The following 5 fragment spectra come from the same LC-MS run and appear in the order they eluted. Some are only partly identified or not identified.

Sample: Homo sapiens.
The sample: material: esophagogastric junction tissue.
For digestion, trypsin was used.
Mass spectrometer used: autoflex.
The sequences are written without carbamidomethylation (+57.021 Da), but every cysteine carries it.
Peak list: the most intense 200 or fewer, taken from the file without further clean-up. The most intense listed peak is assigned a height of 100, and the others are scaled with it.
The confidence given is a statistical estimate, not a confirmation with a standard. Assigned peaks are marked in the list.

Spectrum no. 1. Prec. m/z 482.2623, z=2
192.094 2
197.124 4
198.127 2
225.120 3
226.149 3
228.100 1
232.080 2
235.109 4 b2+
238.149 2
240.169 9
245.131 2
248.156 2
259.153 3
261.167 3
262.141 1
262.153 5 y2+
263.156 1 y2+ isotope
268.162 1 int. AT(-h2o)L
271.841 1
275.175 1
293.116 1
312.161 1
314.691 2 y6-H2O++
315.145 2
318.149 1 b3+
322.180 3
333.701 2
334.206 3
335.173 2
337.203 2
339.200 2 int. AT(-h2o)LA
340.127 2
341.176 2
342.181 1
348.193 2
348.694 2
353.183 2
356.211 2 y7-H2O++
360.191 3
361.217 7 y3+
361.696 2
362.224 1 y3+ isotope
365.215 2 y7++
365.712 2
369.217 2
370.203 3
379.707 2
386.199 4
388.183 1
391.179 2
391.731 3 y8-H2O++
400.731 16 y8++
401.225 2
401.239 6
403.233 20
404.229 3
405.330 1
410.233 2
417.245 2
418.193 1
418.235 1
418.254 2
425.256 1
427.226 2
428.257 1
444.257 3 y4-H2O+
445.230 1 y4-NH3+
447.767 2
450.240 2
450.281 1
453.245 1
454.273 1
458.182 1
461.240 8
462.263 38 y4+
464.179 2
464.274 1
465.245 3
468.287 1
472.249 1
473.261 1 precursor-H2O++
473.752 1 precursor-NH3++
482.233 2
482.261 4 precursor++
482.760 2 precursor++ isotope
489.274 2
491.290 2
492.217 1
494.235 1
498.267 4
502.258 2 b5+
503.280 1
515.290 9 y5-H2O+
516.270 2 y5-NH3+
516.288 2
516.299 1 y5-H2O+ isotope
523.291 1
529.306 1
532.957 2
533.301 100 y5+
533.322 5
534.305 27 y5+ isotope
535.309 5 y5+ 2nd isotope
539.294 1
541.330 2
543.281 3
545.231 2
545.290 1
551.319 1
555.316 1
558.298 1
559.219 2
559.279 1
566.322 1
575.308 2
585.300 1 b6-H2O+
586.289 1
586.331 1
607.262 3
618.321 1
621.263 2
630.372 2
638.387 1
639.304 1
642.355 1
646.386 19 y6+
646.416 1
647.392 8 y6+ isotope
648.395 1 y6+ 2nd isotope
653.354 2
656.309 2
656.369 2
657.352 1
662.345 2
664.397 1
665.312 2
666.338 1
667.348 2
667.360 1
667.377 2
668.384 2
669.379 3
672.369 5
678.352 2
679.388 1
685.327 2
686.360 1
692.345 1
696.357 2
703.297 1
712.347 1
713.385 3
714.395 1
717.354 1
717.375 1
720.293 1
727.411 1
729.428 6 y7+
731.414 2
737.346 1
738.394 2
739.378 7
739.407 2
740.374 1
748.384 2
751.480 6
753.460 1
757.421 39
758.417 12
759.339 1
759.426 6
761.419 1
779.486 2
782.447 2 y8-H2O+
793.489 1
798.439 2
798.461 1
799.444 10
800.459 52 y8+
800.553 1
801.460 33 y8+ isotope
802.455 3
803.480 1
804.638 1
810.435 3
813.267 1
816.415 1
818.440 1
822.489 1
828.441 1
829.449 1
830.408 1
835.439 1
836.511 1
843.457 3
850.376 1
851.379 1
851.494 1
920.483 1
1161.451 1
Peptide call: YAT(-h2o)LATVSR 90%

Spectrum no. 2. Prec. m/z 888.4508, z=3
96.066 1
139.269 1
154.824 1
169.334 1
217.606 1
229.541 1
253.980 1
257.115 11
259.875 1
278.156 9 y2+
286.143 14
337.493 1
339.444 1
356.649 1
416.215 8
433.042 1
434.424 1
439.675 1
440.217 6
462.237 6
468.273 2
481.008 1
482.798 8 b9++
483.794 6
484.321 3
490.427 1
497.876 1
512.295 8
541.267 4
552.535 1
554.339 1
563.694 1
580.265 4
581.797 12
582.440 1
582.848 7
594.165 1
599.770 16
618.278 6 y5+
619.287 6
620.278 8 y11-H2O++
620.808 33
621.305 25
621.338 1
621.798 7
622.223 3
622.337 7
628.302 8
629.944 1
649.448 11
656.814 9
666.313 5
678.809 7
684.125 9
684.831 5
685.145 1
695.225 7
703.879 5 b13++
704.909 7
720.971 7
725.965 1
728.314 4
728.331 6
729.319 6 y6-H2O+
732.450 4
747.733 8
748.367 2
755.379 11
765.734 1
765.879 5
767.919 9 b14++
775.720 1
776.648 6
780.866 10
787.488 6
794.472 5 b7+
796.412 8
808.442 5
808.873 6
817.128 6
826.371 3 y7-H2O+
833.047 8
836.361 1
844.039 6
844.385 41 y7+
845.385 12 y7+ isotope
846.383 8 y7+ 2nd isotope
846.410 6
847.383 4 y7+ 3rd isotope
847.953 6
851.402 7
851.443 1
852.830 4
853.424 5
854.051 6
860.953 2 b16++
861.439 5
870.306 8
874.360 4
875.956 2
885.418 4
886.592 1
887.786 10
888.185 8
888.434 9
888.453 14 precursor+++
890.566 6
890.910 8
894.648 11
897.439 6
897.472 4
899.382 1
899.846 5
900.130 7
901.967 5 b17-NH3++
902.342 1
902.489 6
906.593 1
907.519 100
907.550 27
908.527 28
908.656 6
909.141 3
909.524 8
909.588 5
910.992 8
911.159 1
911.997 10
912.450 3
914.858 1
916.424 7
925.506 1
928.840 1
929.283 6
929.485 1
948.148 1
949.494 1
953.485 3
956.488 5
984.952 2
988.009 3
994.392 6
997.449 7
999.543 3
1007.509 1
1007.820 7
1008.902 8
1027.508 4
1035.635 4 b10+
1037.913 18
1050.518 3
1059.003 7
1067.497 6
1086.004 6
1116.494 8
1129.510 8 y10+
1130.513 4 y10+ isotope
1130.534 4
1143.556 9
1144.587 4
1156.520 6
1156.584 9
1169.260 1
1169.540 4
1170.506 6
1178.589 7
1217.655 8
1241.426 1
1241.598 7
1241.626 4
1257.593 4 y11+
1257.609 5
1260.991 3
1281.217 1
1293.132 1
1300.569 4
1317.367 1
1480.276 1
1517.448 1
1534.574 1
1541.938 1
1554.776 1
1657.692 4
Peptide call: VLRPQVTAVAQQN(deam)QGEVPEPQDMK 40%; or VLRPQVTAVAQ(deam)QNQGEVPEPQDMK 20%; or VLRPQVTAVAQQ(deam)NQGEVPEPQDMK 10%; or something unlisted 30%

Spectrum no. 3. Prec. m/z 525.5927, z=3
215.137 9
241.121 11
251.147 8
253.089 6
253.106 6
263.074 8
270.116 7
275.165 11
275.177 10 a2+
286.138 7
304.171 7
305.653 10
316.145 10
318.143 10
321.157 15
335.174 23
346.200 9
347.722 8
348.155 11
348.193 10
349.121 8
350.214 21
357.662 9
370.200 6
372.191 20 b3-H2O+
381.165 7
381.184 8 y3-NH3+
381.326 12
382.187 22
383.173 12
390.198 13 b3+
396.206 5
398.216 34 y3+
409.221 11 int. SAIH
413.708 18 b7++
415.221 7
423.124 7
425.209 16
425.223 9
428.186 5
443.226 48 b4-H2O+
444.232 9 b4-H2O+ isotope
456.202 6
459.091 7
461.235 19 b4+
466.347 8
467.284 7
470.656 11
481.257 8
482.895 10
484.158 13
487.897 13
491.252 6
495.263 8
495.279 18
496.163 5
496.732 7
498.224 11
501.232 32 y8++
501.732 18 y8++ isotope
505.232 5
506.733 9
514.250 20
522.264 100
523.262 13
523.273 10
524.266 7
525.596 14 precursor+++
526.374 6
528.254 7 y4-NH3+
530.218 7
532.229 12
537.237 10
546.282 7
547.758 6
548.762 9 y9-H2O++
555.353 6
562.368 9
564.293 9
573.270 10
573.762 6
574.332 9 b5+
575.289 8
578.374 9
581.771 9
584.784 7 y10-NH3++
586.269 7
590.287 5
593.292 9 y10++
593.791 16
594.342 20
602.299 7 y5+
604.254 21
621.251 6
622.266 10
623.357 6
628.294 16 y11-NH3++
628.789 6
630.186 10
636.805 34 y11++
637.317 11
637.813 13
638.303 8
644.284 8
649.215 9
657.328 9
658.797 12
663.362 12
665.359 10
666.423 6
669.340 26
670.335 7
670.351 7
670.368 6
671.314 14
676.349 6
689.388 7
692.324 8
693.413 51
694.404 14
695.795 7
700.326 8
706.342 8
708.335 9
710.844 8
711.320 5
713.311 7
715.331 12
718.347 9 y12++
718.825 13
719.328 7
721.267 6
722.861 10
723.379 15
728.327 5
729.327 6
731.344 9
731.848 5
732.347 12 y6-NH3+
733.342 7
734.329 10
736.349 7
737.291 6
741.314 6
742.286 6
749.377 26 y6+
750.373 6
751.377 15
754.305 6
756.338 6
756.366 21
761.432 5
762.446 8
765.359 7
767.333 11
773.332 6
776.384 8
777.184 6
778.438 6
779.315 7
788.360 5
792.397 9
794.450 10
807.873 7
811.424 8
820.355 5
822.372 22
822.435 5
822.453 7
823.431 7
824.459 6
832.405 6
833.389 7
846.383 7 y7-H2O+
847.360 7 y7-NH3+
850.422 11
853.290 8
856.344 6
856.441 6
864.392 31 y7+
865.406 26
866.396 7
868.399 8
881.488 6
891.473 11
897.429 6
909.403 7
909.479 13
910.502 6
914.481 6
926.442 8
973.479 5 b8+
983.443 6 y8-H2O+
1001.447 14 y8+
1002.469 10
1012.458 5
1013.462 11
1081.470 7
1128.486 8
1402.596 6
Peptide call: (+26)-LYSAIHDFGFHNK 85%; or something unlisted 15%

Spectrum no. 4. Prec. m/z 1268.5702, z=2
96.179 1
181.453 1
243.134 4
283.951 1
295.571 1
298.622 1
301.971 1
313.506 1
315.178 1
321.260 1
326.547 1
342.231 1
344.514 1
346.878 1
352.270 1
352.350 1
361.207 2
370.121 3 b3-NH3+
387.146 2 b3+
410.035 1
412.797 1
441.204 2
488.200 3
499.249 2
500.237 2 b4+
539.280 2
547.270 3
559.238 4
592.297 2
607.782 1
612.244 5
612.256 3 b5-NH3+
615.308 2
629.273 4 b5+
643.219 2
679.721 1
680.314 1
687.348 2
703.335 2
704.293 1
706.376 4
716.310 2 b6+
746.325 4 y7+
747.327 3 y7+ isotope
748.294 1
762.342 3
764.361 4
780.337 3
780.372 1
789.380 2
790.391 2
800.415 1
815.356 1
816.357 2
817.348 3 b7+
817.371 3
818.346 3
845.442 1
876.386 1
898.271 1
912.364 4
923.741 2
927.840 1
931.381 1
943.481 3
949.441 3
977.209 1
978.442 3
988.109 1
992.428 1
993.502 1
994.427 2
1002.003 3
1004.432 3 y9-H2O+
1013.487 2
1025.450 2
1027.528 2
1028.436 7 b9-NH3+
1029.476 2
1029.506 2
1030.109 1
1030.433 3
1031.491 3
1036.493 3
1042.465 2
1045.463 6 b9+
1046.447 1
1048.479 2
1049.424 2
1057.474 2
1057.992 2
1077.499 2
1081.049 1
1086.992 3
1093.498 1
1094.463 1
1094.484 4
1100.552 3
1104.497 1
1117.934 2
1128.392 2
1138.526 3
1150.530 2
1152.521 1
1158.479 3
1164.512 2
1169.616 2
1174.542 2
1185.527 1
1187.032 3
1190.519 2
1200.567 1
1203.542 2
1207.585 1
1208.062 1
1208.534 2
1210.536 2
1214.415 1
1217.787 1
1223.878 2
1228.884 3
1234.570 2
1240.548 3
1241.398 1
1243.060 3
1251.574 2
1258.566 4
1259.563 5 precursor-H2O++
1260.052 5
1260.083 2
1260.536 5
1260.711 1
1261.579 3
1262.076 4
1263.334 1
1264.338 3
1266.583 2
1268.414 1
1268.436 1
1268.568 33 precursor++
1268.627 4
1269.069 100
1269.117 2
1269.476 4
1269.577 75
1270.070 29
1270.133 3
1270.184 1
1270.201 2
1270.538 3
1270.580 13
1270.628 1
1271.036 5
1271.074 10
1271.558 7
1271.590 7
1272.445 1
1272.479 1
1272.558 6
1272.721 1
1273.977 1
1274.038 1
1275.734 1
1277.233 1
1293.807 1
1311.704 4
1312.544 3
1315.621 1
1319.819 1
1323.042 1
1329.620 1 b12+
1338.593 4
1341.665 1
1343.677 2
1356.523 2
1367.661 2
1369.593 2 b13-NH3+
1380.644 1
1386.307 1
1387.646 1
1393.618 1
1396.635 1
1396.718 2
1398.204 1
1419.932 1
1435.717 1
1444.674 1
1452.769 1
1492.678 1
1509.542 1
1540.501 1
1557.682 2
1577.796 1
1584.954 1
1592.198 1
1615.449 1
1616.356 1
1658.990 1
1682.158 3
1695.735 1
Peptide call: QEELESTEVGVQGGAFEGTHMGPF 40%; or something unlisted 60%

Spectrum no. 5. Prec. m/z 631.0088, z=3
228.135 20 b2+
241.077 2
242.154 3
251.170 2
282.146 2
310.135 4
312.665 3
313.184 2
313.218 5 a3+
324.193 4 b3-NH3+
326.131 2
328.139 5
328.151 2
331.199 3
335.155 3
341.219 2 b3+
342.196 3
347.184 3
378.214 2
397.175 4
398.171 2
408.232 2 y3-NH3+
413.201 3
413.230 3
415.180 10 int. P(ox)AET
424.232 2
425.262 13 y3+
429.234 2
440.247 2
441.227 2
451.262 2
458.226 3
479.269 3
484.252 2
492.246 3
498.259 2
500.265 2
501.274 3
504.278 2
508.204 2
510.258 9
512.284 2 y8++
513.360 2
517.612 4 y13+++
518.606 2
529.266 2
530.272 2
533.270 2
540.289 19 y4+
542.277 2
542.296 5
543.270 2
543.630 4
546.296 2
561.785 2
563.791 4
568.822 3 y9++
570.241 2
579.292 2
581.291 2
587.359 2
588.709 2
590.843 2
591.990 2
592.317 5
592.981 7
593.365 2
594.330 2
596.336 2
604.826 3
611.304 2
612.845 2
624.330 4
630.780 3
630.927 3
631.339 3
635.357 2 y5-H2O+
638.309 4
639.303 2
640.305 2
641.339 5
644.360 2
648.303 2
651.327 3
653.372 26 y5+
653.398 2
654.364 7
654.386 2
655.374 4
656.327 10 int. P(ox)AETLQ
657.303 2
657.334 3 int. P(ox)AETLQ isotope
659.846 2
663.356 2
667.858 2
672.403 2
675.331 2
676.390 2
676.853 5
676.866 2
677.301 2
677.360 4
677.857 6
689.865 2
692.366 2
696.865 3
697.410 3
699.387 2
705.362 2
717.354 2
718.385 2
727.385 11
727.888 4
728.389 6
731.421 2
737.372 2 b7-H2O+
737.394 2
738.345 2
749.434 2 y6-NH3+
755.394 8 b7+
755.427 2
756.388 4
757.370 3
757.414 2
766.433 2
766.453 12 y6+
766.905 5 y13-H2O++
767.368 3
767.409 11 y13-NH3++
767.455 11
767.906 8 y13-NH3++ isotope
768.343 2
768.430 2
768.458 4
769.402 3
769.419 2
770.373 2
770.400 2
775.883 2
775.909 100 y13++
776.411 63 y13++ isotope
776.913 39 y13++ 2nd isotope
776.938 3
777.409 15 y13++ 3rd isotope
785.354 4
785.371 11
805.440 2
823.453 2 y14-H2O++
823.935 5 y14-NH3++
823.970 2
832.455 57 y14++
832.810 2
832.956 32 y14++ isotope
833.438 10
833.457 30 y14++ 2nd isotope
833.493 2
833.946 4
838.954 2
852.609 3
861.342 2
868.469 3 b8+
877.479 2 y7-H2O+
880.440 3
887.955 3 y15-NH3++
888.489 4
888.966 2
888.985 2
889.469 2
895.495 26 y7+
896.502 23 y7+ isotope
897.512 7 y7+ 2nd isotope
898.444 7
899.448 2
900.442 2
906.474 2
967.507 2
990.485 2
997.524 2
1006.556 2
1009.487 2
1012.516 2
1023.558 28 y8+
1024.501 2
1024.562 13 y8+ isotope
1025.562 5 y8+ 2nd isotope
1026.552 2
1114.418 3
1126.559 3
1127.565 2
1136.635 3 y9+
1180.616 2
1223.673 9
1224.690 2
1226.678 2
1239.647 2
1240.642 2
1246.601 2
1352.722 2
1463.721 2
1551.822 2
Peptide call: VQLP(ox)AETLQELLDLHR 35%; or something unlisted 65%